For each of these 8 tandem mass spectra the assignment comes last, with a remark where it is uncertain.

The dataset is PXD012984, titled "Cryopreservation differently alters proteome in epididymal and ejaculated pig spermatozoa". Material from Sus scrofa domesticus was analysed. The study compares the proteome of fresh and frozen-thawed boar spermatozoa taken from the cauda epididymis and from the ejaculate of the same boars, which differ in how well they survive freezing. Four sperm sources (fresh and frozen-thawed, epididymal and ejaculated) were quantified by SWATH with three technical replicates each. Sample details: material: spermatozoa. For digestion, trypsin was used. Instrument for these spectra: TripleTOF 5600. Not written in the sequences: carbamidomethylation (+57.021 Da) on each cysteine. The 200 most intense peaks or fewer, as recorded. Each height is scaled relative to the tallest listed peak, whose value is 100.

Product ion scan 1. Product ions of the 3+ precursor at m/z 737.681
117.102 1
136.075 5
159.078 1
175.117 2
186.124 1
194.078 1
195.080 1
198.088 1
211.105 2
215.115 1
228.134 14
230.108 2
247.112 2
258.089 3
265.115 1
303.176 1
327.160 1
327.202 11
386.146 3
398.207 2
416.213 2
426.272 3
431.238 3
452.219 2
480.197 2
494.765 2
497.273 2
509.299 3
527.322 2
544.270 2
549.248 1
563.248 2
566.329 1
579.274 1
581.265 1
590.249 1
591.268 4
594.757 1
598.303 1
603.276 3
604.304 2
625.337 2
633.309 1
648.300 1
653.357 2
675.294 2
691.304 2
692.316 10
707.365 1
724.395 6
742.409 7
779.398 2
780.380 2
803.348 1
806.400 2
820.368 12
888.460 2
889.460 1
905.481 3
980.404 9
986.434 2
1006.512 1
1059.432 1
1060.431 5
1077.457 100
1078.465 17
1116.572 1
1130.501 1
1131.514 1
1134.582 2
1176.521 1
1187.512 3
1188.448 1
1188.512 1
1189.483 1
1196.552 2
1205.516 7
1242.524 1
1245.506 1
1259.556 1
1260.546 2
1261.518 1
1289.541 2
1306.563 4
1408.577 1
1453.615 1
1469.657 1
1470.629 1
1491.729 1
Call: no confident match
Measured neutral mass: 2210.021 Da

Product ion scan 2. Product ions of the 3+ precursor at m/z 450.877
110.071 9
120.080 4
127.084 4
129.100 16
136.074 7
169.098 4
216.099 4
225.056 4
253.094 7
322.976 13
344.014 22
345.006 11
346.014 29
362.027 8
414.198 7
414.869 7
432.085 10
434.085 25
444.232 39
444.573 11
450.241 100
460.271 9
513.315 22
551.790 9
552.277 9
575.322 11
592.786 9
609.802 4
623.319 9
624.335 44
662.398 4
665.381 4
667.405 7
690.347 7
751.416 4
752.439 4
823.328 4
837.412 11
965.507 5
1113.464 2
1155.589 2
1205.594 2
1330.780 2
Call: none found
Measured neutral mass: 1349.609 Da

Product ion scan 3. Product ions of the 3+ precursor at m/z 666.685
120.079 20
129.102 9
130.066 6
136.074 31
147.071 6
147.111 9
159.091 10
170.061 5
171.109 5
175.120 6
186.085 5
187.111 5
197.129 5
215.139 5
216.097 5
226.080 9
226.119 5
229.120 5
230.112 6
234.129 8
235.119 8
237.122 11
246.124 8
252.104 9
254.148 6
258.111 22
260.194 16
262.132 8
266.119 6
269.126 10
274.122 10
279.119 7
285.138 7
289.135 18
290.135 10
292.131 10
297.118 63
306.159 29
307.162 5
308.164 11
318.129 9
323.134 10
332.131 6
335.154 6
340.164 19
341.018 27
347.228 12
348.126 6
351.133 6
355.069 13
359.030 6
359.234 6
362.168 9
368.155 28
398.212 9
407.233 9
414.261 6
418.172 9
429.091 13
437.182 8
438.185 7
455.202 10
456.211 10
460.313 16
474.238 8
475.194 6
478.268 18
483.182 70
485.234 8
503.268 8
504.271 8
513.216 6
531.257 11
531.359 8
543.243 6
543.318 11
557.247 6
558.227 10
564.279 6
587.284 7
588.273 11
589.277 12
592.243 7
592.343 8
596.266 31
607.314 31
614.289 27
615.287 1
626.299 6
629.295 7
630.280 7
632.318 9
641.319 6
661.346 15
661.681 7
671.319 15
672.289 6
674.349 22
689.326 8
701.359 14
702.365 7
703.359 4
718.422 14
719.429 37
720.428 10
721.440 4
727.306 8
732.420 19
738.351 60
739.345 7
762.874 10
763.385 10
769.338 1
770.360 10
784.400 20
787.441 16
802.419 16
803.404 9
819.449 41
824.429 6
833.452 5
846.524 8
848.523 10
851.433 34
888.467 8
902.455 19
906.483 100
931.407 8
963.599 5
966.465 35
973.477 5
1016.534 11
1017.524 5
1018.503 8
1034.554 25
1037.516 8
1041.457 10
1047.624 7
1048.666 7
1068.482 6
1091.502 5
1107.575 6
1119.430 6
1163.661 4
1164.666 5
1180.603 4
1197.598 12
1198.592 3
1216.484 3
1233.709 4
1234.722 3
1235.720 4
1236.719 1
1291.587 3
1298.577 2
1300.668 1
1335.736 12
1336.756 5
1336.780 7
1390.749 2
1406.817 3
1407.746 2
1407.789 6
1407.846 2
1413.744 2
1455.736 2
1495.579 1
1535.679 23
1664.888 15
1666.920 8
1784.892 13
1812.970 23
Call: unidentified
Measured neutral mass: 1997.033 Da

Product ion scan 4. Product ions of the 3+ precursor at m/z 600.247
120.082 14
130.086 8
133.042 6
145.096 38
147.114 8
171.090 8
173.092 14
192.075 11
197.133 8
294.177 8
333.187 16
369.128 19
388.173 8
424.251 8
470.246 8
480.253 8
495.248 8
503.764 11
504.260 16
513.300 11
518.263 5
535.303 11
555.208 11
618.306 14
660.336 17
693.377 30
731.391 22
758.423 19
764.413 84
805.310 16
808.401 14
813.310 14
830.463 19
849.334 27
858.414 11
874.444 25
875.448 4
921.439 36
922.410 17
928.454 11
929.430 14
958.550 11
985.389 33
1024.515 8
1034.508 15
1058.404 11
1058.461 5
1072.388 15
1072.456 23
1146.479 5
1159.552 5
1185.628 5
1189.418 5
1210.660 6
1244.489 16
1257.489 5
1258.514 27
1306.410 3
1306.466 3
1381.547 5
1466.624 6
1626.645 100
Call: none found
Measured neutral mass: 1797.719 Da

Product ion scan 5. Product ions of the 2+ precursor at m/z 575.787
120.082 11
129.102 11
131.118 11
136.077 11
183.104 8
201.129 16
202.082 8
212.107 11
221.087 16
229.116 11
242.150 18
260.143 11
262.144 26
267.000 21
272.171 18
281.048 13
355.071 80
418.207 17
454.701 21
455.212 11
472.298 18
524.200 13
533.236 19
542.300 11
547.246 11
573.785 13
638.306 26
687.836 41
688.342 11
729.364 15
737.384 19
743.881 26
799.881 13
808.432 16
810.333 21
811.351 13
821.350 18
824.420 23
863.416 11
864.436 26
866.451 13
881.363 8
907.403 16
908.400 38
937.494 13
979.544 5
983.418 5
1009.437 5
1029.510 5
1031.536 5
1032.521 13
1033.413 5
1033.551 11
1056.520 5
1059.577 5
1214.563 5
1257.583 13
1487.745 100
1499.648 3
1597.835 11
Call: no reliable match
Measured neutral mass: 1149.559 Da

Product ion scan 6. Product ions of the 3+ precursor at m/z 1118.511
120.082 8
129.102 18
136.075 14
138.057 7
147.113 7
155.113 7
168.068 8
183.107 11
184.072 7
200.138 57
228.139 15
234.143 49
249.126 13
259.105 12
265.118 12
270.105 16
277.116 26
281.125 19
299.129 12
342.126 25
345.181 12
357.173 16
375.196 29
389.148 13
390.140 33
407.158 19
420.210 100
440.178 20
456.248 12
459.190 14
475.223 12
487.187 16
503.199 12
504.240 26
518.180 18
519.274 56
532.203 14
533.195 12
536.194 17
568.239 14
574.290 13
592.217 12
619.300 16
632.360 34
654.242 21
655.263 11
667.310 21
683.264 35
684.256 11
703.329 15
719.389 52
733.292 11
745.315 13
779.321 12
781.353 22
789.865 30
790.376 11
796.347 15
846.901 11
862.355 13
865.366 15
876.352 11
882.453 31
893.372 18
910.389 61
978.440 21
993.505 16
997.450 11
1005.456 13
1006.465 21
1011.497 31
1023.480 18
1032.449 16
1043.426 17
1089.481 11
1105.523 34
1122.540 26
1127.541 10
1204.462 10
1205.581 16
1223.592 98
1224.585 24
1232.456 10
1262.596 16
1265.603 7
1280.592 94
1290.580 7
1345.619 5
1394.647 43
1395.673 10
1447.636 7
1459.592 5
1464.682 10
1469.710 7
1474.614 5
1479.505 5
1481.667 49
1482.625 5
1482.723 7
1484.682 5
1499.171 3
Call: none found
Measured neutral mass: 3352.511 Da

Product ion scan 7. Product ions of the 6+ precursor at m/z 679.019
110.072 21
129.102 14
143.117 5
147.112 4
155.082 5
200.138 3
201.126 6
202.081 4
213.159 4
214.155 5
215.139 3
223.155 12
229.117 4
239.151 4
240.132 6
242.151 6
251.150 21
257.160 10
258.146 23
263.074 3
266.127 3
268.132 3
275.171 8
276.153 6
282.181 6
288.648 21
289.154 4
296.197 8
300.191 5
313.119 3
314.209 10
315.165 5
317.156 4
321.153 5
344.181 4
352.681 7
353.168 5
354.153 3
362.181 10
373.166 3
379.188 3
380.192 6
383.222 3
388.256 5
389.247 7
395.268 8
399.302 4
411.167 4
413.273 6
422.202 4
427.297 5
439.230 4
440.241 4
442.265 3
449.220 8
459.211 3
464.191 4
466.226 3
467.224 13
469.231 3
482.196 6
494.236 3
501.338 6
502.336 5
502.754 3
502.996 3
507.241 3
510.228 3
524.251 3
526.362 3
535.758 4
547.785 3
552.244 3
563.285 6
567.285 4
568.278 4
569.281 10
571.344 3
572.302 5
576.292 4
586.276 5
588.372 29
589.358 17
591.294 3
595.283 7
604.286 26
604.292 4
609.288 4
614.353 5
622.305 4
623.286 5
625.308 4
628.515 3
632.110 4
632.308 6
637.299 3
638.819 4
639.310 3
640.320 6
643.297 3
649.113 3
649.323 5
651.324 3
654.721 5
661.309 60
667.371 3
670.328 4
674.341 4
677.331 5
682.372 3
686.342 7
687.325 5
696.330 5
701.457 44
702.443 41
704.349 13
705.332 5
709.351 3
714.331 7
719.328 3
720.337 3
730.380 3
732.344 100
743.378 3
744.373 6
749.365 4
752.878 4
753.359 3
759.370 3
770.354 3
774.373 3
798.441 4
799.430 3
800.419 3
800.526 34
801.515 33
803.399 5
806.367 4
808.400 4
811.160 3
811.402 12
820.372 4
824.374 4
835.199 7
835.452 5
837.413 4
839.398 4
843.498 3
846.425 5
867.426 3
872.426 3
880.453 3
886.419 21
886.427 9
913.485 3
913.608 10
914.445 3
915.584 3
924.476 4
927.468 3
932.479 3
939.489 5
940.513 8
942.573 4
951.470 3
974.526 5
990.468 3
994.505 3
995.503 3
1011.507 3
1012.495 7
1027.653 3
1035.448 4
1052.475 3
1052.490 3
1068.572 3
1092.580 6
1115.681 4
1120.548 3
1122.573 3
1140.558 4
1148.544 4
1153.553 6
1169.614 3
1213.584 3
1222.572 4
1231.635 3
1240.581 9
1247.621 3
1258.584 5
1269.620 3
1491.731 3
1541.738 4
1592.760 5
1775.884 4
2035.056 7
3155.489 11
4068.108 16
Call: no peptide assigned
Measured neutral mass: 4068.070 Da

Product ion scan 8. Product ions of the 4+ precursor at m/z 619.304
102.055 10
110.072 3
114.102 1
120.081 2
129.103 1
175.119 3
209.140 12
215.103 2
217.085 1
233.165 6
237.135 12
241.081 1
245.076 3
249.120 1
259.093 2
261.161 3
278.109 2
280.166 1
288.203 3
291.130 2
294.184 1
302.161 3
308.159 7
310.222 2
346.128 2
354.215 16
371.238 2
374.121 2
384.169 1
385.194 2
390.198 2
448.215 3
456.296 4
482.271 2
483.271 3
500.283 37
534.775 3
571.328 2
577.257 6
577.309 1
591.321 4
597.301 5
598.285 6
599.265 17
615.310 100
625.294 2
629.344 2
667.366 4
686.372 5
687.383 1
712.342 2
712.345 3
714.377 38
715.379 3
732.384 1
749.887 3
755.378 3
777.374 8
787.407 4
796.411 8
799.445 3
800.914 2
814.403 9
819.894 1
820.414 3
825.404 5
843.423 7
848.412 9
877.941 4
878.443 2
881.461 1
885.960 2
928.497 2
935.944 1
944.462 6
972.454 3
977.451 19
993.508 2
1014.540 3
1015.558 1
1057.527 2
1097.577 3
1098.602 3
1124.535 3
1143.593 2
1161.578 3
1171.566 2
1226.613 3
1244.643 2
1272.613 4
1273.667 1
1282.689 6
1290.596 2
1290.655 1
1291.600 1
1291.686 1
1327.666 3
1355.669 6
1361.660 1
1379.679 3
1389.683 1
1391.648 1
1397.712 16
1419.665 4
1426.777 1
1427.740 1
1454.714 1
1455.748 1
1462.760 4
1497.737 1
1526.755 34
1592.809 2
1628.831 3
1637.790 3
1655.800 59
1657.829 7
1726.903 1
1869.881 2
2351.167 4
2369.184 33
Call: no confident match
Measured neutral mass: 2473.187 Da